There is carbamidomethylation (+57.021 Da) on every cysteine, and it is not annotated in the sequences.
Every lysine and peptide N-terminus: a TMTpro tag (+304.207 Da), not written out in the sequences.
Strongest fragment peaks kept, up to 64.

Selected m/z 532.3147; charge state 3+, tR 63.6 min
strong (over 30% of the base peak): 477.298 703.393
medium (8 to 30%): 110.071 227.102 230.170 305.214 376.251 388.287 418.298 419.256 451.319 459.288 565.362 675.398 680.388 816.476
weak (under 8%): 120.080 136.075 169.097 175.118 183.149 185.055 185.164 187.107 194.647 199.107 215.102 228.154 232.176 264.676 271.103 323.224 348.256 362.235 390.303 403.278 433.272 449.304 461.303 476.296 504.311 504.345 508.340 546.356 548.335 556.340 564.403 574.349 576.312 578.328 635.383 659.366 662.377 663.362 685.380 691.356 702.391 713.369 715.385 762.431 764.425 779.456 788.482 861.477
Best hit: ATPEIVDNK
ID confidence: high
Chemical formula: C58[13C]14H121N13[15N]4O22
Theoretical neutral mass: 1593.9223 Da
Explained intensity: 72%
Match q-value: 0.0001
From protein: Filamin-B (Flnb, Q80X90)
Location: 1772-1780
Taxon: Mus musculus
Order not shown by the fragments: none
Fragment ions:
m/z 187.11: internal VD-CO
m/z 199.11: internal TP
m/z 215.10: internal VD
m/z 227.10: internal PE
m/z 305.21: intact tag
m/z 348.26: a1
m/z 376.25: b1
m/z 449.30: a2
m/z 451.32: y1
m/z 459.29: b2-H2O
m/z 477.30: b2
m/z 546.36: a3
m/z 548.34: y2-NH3
m/z 556.34: b3-H2O
m/z 565.36: y2
m/z 574.35: b3
m/z 662.38: y3-H2O
m/z 663.36: y3-NH3
m/z 675.40: a4
m/z 680.39: y3
m/z 685.38: b4-H2O
m/z 703.39: b4
m/z 762.43: y4-NH3
m/z 779.46: y4
m/z 788.48: a5
m/z 816.48: b5

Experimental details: Organism(s): Mus musculus. Sample details: material: chondrocytes; extract: total protein (unenriched); fraction: 11. The enzyme used for digestion was trypsin. Note that the instrument was Orbitrap Fusion Lumos.